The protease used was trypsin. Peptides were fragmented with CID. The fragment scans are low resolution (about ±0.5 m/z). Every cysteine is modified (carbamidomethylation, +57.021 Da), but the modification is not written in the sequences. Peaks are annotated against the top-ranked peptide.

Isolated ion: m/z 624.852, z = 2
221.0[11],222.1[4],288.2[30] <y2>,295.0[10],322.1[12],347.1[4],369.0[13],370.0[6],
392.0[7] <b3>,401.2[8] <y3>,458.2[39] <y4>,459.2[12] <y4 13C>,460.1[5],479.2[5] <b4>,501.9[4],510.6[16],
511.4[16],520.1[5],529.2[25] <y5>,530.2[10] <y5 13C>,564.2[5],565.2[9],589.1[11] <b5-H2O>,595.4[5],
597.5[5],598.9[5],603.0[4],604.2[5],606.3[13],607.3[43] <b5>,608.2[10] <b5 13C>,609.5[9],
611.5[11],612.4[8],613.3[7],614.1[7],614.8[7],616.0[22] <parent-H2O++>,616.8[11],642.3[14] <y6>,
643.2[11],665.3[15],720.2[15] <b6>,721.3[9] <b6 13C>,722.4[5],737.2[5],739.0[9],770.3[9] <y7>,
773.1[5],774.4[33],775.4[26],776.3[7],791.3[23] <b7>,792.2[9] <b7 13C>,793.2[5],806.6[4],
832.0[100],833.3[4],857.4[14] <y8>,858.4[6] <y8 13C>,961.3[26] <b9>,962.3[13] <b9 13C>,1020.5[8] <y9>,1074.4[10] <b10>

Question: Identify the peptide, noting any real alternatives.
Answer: {"DLYSQLAGILR": "99%"}

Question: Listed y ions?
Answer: y2, y3, y4, y5, y6, y7, y8 and y9.